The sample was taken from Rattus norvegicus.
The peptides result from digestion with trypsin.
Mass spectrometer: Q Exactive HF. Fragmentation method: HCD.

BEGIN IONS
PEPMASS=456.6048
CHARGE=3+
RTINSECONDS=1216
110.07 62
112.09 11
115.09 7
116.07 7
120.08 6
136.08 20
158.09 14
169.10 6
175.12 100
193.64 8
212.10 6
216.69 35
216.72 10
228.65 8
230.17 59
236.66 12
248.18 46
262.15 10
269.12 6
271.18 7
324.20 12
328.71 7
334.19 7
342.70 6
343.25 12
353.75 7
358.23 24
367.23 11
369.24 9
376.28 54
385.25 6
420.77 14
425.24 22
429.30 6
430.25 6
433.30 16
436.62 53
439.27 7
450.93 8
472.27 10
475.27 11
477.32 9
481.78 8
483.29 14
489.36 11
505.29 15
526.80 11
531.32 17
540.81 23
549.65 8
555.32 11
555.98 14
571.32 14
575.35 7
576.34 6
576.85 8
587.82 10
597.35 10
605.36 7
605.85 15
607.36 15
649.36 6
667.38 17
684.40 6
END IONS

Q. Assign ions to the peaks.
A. y1 at 175.12; y4(2+) at 228.65; y5 at 571.32; b1(2+) at 193.64; b4 at 684.40; b4(2+) at 342.70; b7(2+) at 505.29; b8(2+) at 540.81; b9(2+) at 597.35; y1-NH3 at 158.09; y2-NH3 at 271.18; y4-NH3 at 439.27; b4-NH3 at 667.38; b4-NH3(2+) at 334.19; prec-NH3(3+) at 450.93; immonium R-NH3 at 112.09; whole tag at 230.17

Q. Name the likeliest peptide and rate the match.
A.
1) [TMT6plex]-RPNSIDPALR: 0.99

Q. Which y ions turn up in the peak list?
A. y1, y4 and y5.

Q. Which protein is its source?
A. Transitional endoplasmic reticulum ATPase (Vcp, P46462), residues 349 to 358.